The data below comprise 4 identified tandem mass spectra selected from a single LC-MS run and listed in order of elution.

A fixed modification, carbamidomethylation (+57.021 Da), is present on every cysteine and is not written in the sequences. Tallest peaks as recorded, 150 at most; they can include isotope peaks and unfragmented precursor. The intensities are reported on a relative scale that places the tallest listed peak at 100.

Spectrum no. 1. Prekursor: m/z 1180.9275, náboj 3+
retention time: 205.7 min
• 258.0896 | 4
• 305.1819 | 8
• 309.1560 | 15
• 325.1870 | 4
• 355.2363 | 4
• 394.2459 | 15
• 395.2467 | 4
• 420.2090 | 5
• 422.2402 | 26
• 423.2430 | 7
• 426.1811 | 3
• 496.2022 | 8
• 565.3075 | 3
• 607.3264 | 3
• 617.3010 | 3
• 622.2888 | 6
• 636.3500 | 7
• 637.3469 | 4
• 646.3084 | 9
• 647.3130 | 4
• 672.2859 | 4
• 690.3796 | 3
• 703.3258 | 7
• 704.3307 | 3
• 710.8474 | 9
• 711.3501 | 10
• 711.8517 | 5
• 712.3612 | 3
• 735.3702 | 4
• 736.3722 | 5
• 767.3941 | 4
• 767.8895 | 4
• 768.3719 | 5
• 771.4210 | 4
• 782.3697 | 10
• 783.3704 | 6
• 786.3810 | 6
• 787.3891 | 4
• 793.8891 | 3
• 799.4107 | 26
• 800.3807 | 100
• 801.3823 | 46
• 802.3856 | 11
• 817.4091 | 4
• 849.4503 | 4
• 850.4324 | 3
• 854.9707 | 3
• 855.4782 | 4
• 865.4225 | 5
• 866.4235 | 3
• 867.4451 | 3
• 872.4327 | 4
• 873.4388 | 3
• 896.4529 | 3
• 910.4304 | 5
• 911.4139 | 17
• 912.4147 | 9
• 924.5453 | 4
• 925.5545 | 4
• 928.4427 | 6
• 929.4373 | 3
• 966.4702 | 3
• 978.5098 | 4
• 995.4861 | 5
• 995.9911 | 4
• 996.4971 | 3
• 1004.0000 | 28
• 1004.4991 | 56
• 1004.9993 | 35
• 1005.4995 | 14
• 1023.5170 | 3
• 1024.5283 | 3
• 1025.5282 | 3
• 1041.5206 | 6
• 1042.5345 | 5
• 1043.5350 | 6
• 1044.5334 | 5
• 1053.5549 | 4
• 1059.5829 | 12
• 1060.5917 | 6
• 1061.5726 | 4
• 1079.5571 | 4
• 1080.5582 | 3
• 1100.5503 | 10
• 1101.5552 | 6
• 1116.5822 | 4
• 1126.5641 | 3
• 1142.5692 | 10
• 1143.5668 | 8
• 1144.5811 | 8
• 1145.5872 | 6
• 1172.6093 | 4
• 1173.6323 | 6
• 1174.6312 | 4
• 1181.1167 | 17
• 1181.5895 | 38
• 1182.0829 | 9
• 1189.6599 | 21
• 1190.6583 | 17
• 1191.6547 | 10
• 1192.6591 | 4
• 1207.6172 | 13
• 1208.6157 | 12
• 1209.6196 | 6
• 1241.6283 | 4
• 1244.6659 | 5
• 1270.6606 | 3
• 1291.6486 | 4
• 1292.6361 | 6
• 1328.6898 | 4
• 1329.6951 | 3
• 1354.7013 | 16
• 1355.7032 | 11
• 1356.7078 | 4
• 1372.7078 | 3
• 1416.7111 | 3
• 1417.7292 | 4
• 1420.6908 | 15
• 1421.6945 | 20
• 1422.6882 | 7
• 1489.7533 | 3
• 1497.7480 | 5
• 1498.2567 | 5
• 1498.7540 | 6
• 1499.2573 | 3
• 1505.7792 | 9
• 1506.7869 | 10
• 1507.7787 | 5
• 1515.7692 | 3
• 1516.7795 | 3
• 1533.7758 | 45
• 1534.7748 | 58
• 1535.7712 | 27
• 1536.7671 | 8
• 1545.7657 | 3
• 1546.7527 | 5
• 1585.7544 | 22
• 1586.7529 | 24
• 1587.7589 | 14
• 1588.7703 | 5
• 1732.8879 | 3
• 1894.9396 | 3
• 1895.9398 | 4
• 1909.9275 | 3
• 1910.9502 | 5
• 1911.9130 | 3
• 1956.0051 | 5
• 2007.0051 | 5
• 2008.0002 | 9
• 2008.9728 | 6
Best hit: KLGEHAYPFTFEIPPNLPCSVTLQPGPEDTGK as its M+1 isotope (confidence 85%); alternatively KLGEHAYPFTFEIPPN[Deamidated]LPCSVTLQPGPEDTGK (confidence 5%)
Molecular formula: C161H243N39O49S; Neutral mass: 3539.761 Da (M+1 peak)
Labelled peaks (best match): int. PC at 258.0896, y3 at 305.1819, int. PPN at 309.1560, int. PNL at 325.1870, y4 at 420.2090, int. IPPN at 422.2402, int. IPPN isotope at 423.2430, int. PGPED at 496.2022, b5 at 565.3075, int. PFTFE at 622.2888, b6 at 636.3500, y6 at 646.3084, y6 isotope at 647.3130, y7 at 703.3258, y7 isotope at 704.3307, b12²⁺ at 710.8474, b12²⁺ isotope at 711.3501, b12²⁺ 2nd isotope at 711.8517, int. PFTFEI at 735.3702, int. PFTFEI isotope at 736.3722, b13²⁺ at 767.3941, b13²⁺ isotope at 767.8895, a7 at 771.4210, b7 at 799.4107, y8 at 800.3807, y8 isotope at 801.3823, y8 2nd isotope at 802.3856, b8 at 896.4529, y9-H2O at 910.4304, y9-NH3 at 911.4139, y9-NH3 isotope at 912.4147, y9 at 928.4427, y19-NH3²⁺ at 995.4861, y19-NH3²⁺ isotope at 995.9911, y19-NH3²⁺ 2nd isotope at 996.4971, y19²⁺ at 1004.0000, y19²⁺ isotope at 1004.4991, y19²⁺ 2nd isotope at 1004.9993, y19²⁺ 3rd isotope at 1005.4995, y10-H2O at 1023.5170, y10-H2O isotope at 1024.5283, y10-H2O 2nd isotope at 1025.5282, y10 at 1041.5206, b9 at 1043.5350, b9 isotope at 1044.5334, b10-H2O at 1126.5641, y11 at 1142.5692, y11 isotope at 1143.5668, y12 at 1241.6283, b11 at 1291.6486, y13 at 1328.6898, y13 isotope at 1329.6951, b12 at 1420.6908, b12 isotope at 1421.6945, b12 2nd isotope at 1422.6882, a13 at 1505.7792, a13 isotope at 1506.7869, a13 2nd isotope at 1507.7787, b13-H2O at 1515.7692, b13-H2O isotope at 1516.7795, b13 at 1533.7758, b13 isotope at 1534.7748, b13 2nd isotope at 1535.7712, b13 3rd isotope at 1536.7671, y15 at 1585.7544, y15 isotope at 1586.7529, y15 2nd isotope at 1587.7589, y15 3rd isotope at 1588.7703, y18 at 1909.9275, y19 at 2007.0051, y19 isotope at 2008.0002

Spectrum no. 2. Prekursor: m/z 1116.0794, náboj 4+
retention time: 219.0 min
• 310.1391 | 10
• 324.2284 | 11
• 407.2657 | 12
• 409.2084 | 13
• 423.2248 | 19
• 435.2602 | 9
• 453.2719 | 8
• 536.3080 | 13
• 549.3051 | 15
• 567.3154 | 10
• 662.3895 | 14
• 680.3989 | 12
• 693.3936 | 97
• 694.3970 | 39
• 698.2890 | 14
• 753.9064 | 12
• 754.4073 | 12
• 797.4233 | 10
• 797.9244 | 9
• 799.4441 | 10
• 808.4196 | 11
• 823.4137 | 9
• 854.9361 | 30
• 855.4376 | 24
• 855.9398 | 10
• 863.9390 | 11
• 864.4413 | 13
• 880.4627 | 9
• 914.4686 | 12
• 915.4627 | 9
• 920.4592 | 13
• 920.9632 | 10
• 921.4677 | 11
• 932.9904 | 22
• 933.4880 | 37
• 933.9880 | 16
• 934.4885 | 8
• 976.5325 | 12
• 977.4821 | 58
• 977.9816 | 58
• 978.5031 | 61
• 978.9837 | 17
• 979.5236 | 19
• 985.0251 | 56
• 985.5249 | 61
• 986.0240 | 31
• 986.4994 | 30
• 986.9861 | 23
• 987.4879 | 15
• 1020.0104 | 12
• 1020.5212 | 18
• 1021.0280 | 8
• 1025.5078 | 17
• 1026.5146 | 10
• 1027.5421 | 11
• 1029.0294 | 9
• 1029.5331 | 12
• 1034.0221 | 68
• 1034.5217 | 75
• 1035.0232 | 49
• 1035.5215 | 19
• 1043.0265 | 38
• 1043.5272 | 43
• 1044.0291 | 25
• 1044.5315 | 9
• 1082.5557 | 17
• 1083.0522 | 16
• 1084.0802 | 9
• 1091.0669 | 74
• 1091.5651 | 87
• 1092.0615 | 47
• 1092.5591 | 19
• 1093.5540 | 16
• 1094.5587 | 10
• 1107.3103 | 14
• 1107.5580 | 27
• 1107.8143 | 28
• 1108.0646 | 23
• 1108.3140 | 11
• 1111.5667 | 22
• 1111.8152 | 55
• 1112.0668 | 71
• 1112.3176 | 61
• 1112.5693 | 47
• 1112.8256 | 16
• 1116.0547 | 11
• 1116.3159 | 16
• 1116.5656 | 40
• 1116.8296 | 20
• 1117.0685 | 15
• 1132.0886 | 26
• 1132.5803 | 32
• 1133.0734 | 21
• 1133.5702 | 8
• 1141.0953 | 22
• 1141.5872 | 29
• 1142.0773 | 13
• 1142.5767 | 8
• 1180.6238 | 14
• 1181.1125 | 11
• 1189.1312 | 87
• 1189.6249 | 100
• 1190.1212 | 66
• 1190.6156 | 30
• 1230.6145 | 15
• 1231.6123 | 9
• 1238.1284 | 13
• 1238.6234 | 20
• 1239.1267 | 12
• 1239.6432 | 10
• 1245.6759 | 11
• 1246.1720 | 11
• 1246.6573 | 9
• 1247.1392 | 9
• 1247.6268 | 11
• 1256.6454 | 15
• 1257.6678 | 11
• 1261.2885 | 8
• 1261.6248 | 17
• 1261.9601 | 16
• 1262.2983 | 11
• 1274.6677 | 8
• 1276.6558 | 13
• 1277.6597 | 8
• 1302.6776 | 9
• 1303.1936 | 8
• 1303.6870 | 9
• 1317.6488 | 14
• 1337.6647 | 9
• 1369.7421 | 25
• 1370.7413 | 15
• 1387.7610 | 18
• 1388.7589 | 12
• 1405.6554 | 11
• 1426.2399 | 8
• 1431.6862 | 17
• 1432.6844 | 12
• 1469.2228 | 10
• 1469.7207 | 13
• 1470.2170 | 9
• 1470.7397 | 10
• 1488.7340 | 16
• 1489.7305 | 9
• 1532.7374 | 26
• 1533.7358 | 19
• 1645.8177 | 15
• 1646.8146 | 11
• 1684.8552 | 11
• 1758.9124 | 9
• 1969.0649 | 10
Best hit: EPILNIHDLTQIHSDMNLPVPDPILLTNSHDGLDGPTYKK (confidence 99%)
Molecular formula: C198H314N52O63S; Neutral mass: 4460.288 Da
Labelled peaks: int. PDP at 310.1391, int. PIL at 324.2284, int. LPVP at 407.2657, int. PVPD at 409.2084, int. PDPI at 423.2248, b4-H2O at 435.2602, b4 at 453.2719, int. PDPIL at 536.3080, b5-H2O at 549.3051, b5 at 567.3154, b6-H2O at 662.3895, b6 at 680.3989, y6 at 693.3936, y6 isotope at 694.3970, b13-H2O²⁺ at 753.9064, b13-H2O²⁺ isotope at 754.4073, b14-H2O²⁺ at 797.4233, b14-H2O²⁺ isotope at 797.9244, b7-H2O at 799.4441, y7 at 808.4196, y15²⁺ at 823.4137, b15-H2O²⁺ at 854.9361, b15-H2O²⁺ isotope at 855.4376, b15-H2O²⁺ 2nd isotope at 855.9398, b15²⁺ at 863.9390, b15²⁺ isotope at 864.4413, b8-H2O at 914.4686, b16-H2O²⁺ at 920.4592, b16-H2O²⁺ isotope at 920.9632, b16-H2O²⁺ 2nd isotope at 921.4677, b17-H2O²⁺ at 977.4821, b17-H2O²⁺ isotope at 977.9816, y18²⁺ at 985.0251, y18²⁺ isotope at 985.5249, y18²⁺ 2nd isotope at 986.0240, b17²⁺ at 986.4994, y28³⁺ at 1025.5078, b9-H2O at 1027.5421, b18-H2O²⁺ at 1034.0221, b18-H2O²⁺ isotope at 1034.5217, b18-H2O²⁺ 2nd isotope at 1035.0232, b18-H2O²⁺ 3rd isotope at 1035.5215, b18²⁺ at 1043.0265, b18²⁺ isotope at 1043.5272, b18²⁺ 2nd isotope at 1044.0291, b18²⁺ 3rd isotope at 1044.5315, b19-H2O²⁺ at 1082.5557, b19-H2O²⁺ isotope at 1083.0522, y20²⁺ at 1091.0669, y20²⁺ isotope at 1091.5651, y20²⁺ 2nd isotope at 1092.0615, y20²⁺ 3rd isotope at 1092.5591, parent-H2O⁴⁺ at 1111.5667, parent-NH3⁴⁺ at 1111.8152, parent-NH3⁴⁺ isotope at 1112.0668, parent-NH3⁴⁺ 2nd isotope at 1112.3176, parent-NH3⁴⁺ 3rd isotope at 1112.5693, b20-H2O²⁺ at 1132.0886, b20-H2O²⁺ isotope at 1132.5803, b20-H2O²⁺ 2nd isotope at 1133.0734, b20-H2O²⁺ 3rd isotope at 1133.5702, b20²⁺ at 1141.0953, b20²⁺ isotope at 1141.5872, b21-H2O²⁺ at 1180.6238, y22²⁺ at 1189.1312, y22²⁺ isotope at 1189.6249, y22²⁺ 2nd isotope at 1190.1212, y22²⁺ 3rd isotope at 1190.6156, y11 at 1230.6145, y11 isotope at 1231.6123, b22-H2O²⁺ at 1238.1284, b22-H2O²⁺ isotope at 1238.6234, b22-H2O²⁺ 2nd isotope at 1239.1267, y23²⁺ at 1245.6759, y23²⁺ isotope at 1246.1720, b22²⁺ at 1247.1392, b11-H2O at 1256.6454, b11-NH3 at 1257.6678, y34³⁺ at 1261.2885, y34³⁺ isotope at 1261.6248, y34³⁺ 2nd isotope at 1261.9601, y34³⁺ 3rd isotope at 1262.2983, b11 at 1274.6677, y24²⁺ at 1302.6776, y12 at 1317.6488, b12-H2O at 1369.7421, b12-H2O isotope at 1370.7413, b12 at 1387.7610, b12 isotope at 1388.7589, y13 at 1431.6862, y13 isotope at 1432.6844, y27²⁺ at 1469.2228, y27²⁺ isotope at 1469.7207, y27²⁺ 2nd isotope at 1470.2170, y14 at 1532.7374, y14 isotope at 1533.7358, y15 at 1645.8177, y15 isotope at 1646.8146, b30²⁺ at 1684.8552, y16 at 1758.9124, y18 at 1969.0649

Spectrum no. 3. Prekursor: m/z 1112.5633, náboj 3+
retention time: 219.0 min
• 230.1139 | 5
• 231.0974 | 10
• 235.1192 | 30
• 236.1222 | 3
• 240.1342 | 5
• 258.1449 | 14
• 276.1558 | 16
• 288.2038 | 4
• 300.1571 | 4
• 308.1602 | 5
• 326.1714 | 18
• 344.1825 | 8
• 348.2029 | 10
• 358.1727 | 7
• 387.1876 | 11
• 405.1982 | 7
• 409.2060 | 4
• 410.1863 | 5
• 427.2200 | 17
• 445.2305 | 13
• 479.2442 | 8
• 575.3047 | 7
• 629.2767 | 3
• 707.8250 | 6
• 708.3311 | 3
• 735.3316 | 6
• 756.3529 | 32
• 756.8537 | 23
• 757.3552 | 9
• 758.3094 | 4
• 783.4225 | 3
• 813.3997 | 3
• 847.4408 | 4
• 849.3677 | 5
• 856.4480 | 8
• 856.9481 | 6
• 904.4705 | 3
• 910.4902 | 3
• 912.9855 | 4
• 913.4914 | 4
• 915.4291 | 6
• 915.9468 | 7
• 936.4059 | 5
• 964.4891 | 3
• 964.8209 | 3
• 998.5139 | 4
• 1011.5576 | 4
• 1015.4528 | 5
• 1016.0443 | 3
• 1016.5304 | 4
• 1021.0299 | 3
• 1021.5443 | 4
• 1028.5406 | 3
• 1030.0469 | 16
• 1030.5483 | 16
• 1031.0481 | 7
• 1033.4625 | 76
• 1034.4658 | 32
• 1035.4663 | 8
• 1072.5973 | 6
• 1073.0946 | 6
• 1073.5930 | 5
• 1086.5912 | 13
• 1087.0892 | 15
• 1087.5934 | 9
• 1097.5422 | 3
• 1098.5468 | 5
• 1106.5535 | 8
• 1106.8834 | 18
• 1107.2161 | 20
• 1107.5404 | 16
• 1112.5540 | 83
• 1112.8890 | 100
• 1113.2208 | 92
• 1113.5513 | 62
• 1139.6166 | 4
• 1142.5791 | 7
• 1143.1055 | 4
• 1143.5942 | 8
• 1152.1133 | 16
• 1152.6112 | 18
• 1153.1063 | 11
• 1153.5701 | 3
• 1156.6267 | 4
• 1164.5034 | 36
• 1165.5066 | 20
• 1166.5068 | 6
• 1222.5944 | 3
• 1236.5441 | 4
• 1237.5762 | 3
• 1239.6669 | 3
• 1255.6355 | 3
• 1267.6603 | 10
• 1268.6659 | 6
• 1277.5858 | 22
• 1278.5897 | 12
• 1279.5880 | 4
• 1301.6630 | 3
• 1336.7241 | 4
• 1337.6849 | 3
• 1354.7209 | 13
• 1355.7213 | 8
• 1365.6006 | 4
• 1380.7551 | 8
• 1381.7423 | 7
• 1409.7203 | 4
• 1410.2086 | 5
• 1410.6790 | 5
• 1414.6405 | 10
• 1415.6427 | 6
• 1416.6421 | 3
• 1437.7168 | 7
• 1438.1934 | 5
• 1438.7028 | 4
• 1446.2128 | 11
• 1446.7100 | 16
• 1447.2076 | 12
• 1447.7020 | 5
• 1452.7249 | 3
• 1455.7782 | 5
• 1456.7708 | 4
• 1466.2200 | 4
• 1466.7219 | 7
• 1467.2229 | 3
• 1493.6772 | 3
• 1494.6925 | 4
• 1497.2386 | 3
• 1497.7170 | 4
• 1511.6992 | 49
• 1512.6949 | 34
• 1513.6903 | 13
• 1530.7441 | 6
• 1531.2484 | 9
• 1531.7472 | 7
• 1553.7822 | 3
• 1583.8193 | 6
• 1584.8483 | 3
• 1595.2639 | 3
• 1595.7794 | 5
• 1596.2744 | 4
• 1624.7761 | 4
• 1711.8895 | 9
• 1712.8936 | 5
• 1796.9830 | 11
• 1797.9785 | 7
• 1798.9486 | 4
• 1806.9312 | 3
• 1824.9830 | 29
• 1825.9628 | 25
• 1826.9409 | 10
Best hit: ETLTPSELRDLVTQQLPHLMPSNCGLEEK (confidence 99%)
Molecular formula: C142H235N39O49S2; Neutral mass: 3334.668 Da
Labelled peaks: int. TQ at 230.1139, b2 at 231.0974, int. PH at 235.1192, int. PH isotope at 236.1222, y2-H2O at 258.1449, y2 at 276.1558, int. GLE at 300.1571, b3-H2O at 326.1714, b3 at 344.1825, int. LPH at 348.2029, int. TQQ at 358.1727, y3-H2O at 387.1876, y3 at 405.1982, b4-H2O at 427.2200, b4 at 445.2305, int. PHLM at 479.2442, y5 at 575.3047, y12²⁺ at 707.8250, y12²⁺ isotope at 708.3311, y6 at 735.3316, y13²⁺ at 756.3529, y13²⁺ isotope at 756.8537, y13²⁺ 2nd isotope at 757.3552, b14-H2O²⁺ at 783.4225, b15-H2O²⁺ at 847.4408, y7 at 849.3677, b15²⁺ at 856.4480, b15²⁺ isotope at 856.9481, b16-NH3²⁺ at 904.4705, b16²⁺ at 912.9855, b16²⁺ isotope at 913.4914, y8 at 936.4059, y9-H2O at 1015.4528, b18-H2O²⁺ at 1021.0299, b18-NH3²⁺ at 1021.5443, b18²⁺ at 1030.0469, b18²⁺ isotope at 1030.5483, b18²⁺ 2nd isotope at 1031.0481, y9 at 1033.4625, y9 isotope at 1034.4658, y9 2nd isotope at 1035.4663, b19²⁺ at 1086.5912, b19²⁺ isotope at 1087.0892, b19²⁺ 2nd isotope at 1087.5934, y19²⁺ at 1097.5422, parent-H2O³⁺ at 1106.5535, parent-NH3³⁺ at 1106.8834, parent-NH3³⁺ isotope at 1107.2161, parent³⁺ at 1112.5540, parent³⁺ isotope at 1112.8890, parent³⁺ 2nd isotope at 1113.2208, parent³⁺ 3rd isotope at 1113.5513, b10 at 1142.5791, b20-H2O²⁺ at 1143.1055, b20-NH3²⁺ at 1143.5942, b20²⁺ at 1152.1133, b20²⁺ isotope at 1152.6112, b20²⁺ 2nd isotope at 1153.1063, y10 at 1164.5034, y10 isotope at 1165.5066, y10 2nd isotope at 1166.5068, b11 at 1255.6355, y11 at 1277.5858, y11 isotope at 1278.5897, y11 2nd isotope at 1279.5880, b12-H2O at 1336.7241, b12-NH3 at 1337.6849, b12 at 1354.7209, b12 isotope at 1355.7213, b25²⁺ at 1409.7203, y12 at 1414.6405, y12 isotope at 1415.6427, y12 2nd isotope at 1416.6421, y25-NH3²⁺ at 1437.7168, y25²⁺ at 1446.2128, y25²⁺ isotope at 1446.7100, y25²⁺ 2nd isotope at 1447.2076, y25²⁺ 3rd isotope at 1447.7020, b13 at 1455.7782, b13 isotope at 1456.7708, b26²⁺ at 1466.2200, b26²⁺ isotope at 1466.7219, b26²⁺ 2nd isotope at 1467.2229, y13-H2O at 1493.6772, y13-NH3 at 1494.6925, y13 at 1511.6992, y13 isotope at 1512.6949, y13 2nd isotope at 1513.6903, b27²⁺ at 1530.7441, b27²⁺ isotope at 1531.2484, b27²⁺ 2nd isotope at 1531.7472, b14 at 1583.8193, b28²⁺ at 1595.2639, y14 at 1624.7761, b15 at 1711.8895, b15 isotope at 1712.8936, a16 at 1796.9830, a16 isotope at 1797.9785, b16-H2O at 1806.9312, b16 at 1824.9830

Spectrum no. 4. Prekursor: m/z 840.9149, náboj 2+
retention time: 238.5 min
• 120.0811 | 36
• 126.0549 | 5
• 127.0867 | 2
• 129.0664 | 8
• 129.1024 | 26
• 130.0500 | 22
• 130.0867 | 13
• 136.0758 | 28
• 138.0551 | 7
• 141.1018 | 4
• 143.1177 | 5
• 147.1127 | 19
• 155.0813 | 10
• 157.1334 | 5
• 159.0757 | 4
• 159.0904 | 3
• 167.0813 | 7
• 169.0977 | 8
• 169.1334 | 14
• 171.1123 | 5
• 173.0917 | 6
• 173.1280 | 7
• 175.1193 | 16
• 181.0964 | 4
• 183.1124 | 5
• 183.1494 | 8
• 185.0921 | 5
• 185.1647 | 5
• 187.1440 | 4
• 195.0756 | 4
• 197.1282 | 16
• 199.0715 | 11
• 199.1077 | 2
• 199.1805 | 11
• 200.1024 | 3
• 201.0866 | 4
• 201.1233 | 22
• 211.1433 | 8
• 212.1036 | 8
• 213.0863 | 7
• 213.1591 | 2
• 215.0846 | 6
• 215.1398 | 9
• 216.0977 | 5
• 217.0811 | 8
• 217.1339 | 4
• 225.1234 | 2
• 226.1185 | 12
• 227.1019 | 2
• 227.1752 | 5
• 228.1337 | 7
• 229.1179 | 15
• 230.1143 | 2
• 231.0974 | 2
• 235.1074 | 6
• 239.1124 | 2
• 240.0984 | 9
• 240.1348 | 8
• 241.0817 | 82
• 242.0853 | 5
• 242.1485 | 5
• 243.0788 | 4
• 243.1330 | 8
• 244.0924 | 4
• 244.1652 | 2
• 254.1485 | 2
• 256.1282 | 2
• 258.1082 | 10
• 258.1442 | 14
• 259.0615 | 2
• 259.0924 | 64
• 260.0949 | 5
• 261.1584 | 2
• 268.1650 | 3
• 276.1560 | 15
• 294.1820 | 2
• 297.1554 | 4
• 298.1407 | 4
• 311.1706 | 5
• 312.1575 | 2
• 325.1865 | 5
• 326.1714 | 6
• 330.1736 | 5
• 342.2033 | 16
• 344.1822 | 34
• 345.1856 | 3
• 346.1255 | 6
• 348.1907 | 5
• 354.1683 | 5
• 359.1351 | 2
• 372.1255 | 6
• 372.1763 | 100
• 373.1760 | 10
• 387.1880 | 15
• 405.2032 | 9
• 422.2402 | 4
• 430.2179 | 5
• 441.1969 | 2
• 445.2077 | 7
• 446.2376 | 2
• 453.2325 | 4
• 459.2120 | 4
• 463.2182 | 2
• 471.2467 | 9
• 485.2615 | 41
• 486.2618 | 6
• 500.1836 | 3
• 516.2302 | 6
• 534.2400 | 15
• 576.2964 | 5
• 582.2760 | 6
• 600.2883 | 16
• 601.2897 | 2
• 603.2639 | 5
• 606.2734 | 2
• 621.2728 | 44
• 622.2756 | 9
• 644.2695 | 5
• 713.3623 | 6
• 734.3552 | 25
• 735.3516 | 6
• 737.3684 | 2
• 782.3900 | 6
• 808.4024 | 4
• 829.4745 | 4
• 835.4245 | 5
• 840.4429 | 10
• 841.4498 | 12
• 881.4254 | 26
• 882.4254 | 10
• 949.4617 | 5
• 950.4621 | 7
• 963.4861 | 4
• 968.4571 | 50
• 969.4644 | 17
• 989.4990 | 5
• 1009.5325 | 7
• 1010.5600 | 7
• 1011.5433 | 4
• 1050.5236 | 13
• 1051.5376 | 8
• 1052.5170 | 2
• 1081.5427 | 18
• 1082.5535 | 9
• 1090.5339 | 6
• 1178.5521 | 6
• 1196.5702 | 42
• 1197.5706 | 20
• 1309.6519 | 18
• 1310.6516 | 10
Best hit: [Acetyl]-SELLDLSFLSEEEK (confidence 99%)
Molecular formula: C74H117N15O29; Neutral mass: 1679.815 Da
Labelled peaks: imm F at 120.0811, y1-H2O at 129.1024, b1 at 130.0500, y1-NH3 at 130.0867, y1 at 147.1127, int. LS-CO at 173.1280, int. LS-H2O at 183.1124, int. SE-H2O at 199.0715, int. LL-CO at 199.1805, int. LS at 201.1233, int. EL-CO at 215.1398, int. SE at 217.0811, int. EL-H2O at 225.1234, int. LL at 227.1752, int. LD at 229.1179, a2 at 231.0974, int. SF at 235.1074, b2-H2O at 241.0817, b2-H2O isotope at 242.0853, int. EL at 243.1330, y2-H2O at 258.1442, b2 at 259.0924, b2 isotope at 260.0949, int. FL at 261.1584, y2 at 276.1560, int. LLD at 342.2033, a3 at 344.1822, a3 isotope at 345.1856, int. SEE at 346.1255, int. LSF at 348.1907, b3-H2O at 354.1683, b3 at 372.1763, b3 isotope at 373.1760, y3-H2O at 387.1880, int. LSEE at 459.2120, int. DLSF at 463.2182, int. ELLD at 471.2467, b4 at 485.2615, b4 isotope at 486.2618, y4-H2O at 516.2302, y4 at 534.2400, b5-H2O at 582.2760, b5 at 600.2883, b5 isotope at 601.2897, y5-H2O at 603.2639, y5 at 621.2728, y5 isotope at 622.2756, y6 at 734.3552, b7-H2O at 782.3900, y7 at 881.4254, y7 isotope at 882.4254, y8 at 968.4571, y8 isotope at 969.4644, y9 at 1081.5427, y9 isotope at 1082.5535, y10-H2O at 1178.5521, y10 at 1196.5702, y10 isotope at 1197.5706, y11 at 1309.6519, y11 isotope at 1310.6516

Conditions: Sample: Homo sapiens. The sample: material: cell line; strain: OVCAR5. The peptides result from digestion with trypsin. The fragmentation method was HCD.